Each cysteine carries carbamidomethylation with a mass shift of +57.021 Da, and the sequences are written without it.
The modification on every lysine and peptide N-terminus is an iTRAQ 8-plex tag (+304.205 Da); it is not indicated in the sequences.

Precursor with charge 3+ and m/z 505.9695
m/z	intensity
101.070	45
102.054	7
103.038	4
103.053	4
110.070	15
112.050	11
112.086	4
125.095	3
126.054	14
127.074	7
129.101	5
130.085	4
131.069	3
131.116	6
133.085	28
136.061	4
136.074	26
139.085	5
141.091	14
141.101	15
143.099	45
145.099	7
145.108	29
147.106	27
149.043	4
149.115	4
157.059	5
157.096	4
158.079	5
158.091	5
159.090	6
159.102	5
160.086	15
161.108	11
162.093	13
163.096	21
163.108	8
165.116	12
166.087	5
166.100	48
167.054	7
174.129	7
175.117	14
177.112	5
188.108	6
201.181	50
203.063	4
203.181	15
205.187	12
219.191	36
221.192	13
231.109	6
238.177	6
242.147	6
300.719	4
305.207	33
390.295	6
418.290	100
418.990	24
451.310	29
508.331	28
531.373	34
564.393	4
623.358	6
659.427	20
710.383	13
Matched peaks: 451.310 y1 +K, 508.331 y2 +G, 623.358 y3 +D, 710.383 y4 +S, 418.290 b1 +I, 531.373 b2 +I, 659.427 b3 +Q, 390.295 a1, 101.070 Imm-Q, 305.207 whole tag
Possible peptides:
1. IIQFSDGK	high, 99%
Chemical formula: C55[13C]14H114N16[15N]2O19
Calculated monoisotopic mass: 1514.8918 Da
Precursor mass error: -3.4 ppm
Explained intensity: 32%
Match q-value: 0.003
Protein: ethanolamine-phosphate cytidylyltransferase (Pect, Q9VK25)
Residues: 211-218
Taxon: Drosophila melanogaster
Measured neutral mass: 1514.887 Da
Residues the ladder does not order: none

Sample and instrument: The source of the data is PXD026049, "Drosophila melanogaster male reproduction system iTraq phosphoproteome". Origin (species): Drosophila melanogaster. The study asks how Wolbachia (wMel) infection changes the phosphoproteome of the male reproductive system of Drosophila melanogaster, in relation to spermatogenesis. Male reproductive systems from Wolbachia-infected flies and uninfected (Wolbachia-free) flies were compared in three biological replicates each using iTRAQ labelling and phosphopeptide enrichment. Conditions of this sample: material: male reproductive system (testis, accessory gland, ejaculatory duct, ejaculatory bulb); extract: TiO2 phosphopeptide enrichment; mixed conditions: Wolbachia wMel-infected and uninfected males, 3 replicates each. The proteins had been digested by trypsin. Fragmentation by HCD; spectra measured on Q Exactive HF.